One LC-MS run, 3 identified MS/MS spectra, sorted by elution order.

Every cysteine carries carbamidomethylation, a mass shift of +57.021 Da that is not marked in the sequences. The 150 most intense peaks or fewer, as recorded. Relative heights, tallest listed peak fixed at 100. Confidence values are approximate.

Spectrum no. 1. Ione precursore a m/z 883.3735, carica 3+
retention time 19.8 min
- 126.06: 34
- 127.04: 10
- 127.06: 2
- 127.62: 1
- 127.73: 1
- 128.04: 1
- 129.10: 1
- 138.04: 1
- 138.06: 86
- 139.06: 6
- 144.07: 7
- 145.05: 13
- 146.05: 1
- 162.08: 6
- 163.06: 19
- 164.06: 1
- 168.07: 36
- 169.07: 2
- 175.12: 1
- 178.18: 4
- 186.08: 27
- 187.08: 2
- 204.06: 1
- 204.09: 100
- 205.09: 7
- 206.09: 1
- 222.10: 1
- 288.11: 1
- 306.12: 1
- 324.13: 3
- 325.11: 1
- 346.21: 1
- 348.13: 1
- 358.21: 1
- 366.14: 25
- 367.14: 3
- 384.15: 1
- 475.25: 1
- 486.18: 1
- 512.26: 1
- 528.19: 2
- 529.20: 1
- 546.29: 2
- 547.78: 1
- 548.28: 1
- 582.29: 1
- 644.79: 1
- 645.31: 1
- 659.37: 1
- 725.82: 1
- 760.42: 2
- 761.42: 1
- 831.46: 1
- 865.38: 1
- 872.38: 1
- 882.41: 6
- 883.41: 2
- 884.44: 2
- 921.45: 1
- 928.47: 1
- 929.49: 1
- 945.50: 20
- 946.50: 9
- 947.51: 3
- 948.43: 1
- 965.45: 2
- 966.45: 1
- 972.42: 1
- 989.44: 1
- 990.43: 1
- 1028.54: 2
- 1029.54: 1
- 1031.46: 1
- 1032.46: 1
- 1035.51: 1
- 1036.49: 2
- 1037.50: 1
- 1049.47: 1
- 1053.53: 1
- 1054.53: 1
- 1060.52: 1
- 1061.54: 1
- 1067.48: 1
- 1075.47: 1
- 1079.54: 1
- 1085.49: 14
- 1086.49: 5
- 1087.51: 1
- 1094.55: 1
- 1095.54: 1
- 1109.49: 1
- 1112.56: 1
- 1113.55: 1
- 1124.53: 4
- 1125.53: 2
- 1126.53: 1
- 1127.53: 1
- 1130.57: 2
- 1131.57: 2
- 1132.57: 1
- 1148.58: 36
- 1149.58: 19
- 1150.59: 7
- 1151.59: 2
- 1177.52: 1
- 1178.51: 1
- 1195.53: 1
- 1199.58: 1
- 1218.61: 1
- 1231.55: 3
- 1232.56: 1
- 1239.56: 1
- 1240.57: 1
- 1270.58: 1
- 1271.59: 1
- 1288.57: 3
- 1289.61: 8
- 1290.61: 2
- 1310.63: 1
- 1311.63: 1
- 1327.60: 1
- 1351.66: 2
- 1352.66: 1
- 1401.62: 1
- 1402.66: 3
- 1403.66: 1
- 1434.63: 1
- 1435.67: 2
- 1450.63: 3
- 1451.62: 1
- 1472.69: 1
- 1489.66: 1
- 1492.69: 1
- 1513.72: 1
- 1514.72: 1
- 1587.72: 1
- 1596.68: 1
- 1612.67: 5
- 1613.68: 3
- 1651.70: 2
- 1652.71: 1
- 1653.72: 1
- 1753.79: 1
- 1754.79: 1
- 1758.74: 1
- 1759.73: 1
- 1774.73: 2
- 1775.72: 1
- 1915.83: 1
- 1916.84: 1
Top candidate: NATLAEQAK, glycosylated (about 1703 Da of glycan, composition uncertain)
Estimated probability: 0.90
Next best: nothing close
Fragment matches: 475.25 -> y4+ | 546.29 -> y5+ | 659.37 -> y6+ | 760.42 -> y7+ | 129.10 -> y1-H2O+ | 138.06 -> HexNAc fragment oxonium | 144.07 -> HexNAc fragment oxonium | 168.07 -> HexNAc-2H2O oxonium | 186.08 -> HexNAc-H2O oxonium | 204.09 -> HexNAc oxonium | 366.14 -> HexHexNAc oxonium | 528.19 -> Hex2HexNAc oxonium | 945.50 -> Y0+ | 1148.58 -> Y1+ | 1351.66 -> Y2+ | 139.06 -> HexNAc fragment oxonium isotope | 169.07 -> HexNAc-2H2O oxonium isotope | 187.08 -> HexNAc-H2O oxonium isotope | 205.09 -> HexNAc oxonium isotope | 206.09 -> HexNAc oxonium 2nd isotope | 367.14 -> HexHexNAc oxonium isotope | 529.20 -> Hex2HexNAc oxonium isotope | 761.42 -> y7+ isotope | 946.50 -> Y0+ isotope | 947.51 -> Y0+ 2nd isotope | 1149.58 -> Y1+ isotope | 1150.59 -> Y1+ 2nd isotope | 1151.59 -> Y1+ 3rd isotope | 1352.66 -> Y2+ isotope

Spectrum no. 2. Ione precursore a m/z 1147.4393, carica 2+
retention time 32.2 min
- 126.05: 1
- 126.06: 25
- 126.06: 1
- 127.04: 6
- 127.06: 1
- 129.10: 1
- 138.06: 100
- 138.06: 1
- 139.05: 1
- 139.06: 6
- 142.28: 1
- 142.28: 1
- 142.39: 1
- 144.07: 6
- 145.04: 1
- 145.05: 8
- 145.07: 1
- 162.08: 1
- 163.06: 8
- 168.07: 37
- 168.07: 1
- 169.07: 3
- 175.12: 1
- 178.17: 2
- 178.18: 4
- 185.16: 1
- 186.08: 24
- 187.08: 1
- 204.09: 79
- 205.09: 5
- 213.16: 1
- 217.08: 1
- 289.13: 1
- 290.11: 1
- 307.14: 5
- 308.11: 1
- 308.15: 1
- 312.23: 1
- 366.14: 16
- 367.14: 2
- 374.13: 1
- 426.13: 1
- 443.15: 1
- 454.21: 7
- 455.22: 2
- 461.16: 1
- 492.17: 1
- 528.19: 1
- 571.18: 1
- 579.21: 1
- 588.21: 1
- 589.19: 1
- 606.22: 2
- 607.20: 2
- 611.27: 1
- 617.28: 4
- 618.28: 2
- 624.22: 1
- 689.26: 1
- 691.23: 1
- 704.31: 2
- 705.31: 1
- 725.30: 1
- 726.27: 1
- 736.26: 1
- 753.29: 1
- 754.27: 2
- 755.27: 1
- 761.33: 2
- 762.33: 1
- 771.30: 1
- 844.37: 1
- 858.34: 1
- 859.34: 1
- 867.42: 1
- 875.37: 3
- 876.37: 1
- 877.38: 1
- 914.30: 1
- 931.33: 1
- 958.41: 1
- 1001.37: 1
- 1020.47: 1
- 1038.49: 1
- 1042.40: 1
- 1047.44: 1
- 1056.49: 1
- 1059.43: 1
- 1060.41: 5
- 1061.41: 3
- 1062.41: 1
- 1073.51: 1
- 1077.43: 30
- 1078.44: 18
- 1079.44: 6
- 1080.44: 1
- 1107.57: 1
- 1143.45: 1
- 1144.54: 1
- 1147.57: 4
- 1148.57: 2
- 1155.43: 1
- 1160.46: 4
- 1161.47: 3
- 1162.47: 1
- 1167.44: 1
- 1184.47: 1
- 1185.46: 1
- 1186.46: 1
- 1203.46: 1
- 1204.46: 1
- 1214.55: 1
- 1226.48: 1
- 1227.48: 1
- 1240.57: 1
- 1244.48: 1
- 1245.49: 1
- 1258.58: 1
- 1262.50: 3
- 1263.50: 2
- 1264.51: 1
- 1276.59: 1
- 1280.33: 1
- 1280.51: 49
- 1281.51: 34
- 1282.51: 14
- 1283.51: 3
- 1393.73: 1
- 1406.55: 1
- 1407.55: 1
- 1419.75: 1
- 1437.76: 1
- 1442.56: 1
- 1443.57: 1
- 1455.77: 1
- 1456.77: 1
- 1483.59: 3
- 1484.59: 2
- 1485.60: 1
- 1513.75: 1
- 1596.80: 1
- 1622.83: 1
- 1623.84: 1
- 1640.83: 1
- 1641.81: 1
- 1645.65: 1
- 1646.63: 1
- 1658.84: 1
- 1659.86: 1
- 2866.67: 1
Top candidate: SDNGSYFCK plus an N-glycan near 1216 Da; its composition is open
Estimated probability: 0.90
Next best: nothing close
Fragment matches: 307.14 -> y2+ | 454.21 -> y3+ | 617.28 -> y4+ | 704.31 -> y5+ | 761.33 -> y6+ | 875.37 -> y7+ | 624.22 -> b6+ | 771.30 -> b7+ | 129.10 -> y1-H2O+ | 289.13 -> y2-H2O+ | 606.22 -> b6-H2O+ | 607.20 -> b6-NH3+ | 753.29 -> b7-H2O+ | 754.27 -> b7-NH3+ | 138.06 -> HexNAc fragment oxonium | 144.07 -> HexNAc fragment oxonium | 168.07 -> HexNAc-2H2O oxonium | 186.08 -> HexNAc-H2O oxonium | 204.09 -> HexNAc oxonium | 366.14 -> HexHexNAc oxonium | 1077.43 -> Y0+ | 1280.51 -> Y1+ | 1483.59 -> Y2+ | 308.11 -> FC internal | 374.13 -> DNGS internal | 139.06 -> HexNAc fragment oxonium isotope | 145.07 -> HexNAc fragment oxonium isotope | 169.07 -> HexNAc-2H2O oxonium isotope | 187.08 -> HexNAc-H2O oxonium isotope | 205.09 -> HexNAc oxonium isotope | 308.15 -> y2+ isotope | 367.14 -> HexHexNAc oxonium isotope | 455.22 -> y3+ isotope | 618.28 -> y4+ isotope | 705.31 -> y5+ isotope | 755.27 -> b7-NH3+ isotope | 762.33 -> y6+ isotope | 876.37 -> y7+ isotope | 877.38 -> y7+ 2nd isotope | 1078.44 -> Y0+ isotope | 1079.44 -> Y0+ 2nd isotope | 1080.44 -> Y0+ 3rd isotope | 1281.51 -> Y1+ isotope | 1282.51 -> Y1+ 2nd isotope | 1283.51 -> Y1+ 3rd isotope | 1484.59 -> Y2+ isotope | 1485.60 -> Y2+ 2nd isotope

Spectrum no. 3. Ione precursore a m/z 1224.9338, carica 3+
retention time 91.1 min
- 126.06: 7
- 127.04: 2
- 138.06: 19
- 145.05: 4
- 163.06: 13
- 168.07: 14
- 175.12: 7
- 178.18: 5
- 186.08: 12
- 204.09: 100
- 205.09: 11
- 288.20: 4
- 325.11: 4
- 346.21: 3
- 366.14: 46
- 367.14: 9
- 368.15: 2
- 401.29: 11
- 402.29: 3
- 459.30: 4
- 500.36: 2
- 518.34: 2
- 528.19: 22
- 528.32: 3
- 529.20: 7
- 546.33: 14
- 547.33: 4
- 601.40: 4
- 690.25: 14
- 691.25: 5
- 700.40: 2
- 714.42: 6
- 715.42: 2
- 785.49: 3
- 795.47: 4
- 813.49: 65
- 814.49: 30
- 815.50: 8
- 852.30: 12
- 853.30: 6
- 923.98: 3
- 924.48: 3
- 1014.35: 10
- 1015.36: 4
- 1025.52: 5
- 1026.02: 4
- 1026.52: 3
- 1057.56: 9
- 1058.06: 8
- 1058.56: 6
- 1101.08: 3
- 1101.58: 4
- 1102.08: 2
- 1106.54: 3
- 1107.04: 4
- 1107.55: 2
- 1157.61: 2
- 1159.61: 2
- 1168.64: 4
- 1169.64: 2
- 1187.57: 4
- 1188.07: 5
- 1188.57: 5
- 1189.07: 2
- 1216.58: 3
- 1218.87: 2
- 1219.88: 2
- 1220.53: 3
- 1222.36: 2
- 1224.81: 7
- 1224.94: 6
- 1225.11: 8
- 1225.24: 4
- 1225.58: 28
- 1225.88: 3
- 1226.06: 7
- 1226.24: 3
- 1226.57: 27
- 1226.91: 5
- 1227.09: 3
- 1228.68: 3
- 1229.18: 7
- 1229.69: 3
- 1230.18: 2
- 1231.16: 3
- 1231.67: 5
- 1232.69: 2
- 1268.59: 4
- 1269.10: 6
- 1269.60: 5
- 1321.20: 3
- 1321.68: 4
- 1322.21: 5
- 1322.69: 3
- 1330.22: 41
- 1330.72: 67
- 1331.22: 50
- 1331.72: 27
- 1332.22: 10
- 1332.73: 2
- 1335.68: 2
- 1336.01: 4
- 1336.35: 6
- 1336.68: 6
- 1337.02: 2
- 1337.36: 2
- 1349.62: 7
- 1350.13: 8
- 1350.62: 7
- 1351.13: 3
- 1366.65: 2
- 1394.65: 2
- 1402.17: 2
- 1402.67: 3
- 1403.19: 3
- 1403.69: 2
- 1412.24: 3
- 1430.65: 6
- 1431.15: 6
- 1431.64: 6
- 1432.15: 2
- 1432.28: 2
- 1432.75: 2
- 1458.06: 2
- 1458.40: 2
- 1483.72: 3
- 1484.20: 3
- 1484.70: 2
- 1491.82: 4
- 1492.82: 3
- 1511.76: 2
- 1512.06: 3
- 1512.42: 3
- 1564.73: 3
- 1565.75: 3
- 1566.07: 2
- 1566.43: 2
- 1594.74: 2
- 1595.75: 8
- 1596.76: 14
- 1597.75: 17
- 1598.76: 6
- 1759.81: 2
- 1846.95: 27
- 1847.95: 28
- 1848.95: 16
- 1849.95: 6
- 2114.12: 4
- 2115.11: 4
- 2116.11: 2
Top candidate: VVFLSPAVPEEPEAYN(HexNAc2Hex5)LTVLIR
Estimated probability: 0.90
Next best: nothing close
Mods: an N-glycan of composition HexNAc2Hex5 on N16
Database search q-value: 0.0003
Residues whose order the peaks leave open: V1-F3, P6-A7, P9-E11, P12-L17
Fragment matches: 175.12 -> y1+ | 288.20 -> y2+ | 401.29 -> y3+ | 500.36 -> y4+ | 601.40 -> y5+ | 346.21 -> b3+ | 459.30 -> b4+ | 546.33 -> b5+ | 714.42 -> b7+ | 813.49 -> b8+ | 1168.64 -> b11+ | 528.32 -> b5-H2O+ | 795.47 -> b8-H2O+ | 518.34 -> a5+ | 785.49 -> a8+ | 138.06 -> HexNAc fragment oxonium | 168.07 -> HexNAc-2H2O oxonium | 186.08 -> HexNAc-H2O oxonium | 204.09 -> HexNAc oxonium | 366.14 -> HexHexNAc oxonium | 528.19 -> Hex2HexNAc oxonium | 1228.68 -> Y0++ | 1330.22 -> Y1++ | 205.09 -> HexNAc oxonium isotope | 367.14 -> HexHexNAc oxonium isotope | 368.15 -> HexHexNAc oxonium 2nd isotope | 402.29 -> y3+ isotope | 529.20 -> Hex2HexNAc oxonium isotope | 547.33 -> b5+ isotope | 715.42 -> b7+ isotope | 814.49 -> b8+ isotope | 815.50 -> b8+ 2nd isotope | 1169.64 -> b11+ isotope | 1229.18 -> Y0++ isotope | 1229.69 -> Y0++ 2nd isotope | 1230.18 -> Y0++ 3rd isotope | 1330.72 -> Y1++ isotope | 1331.22 -> Y1++ 2nd isotope | 1331.72 -> Y1++ 3rd isotope

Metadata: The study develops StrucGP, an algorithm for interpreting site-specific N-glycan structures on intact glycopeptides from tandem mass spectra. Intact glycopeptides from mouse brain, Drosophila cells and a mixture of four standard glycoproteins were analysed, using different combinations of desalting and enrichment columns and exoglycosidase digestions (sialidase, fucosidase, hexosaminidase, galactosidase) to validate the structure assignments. Recorded for this sample: organism: Mus musculus; material: brain; treatment: sialidase. Protein digestion was performed with trypsin. Fragmentation by HCD; spectra measured on Orbitrap Fusion Lumos.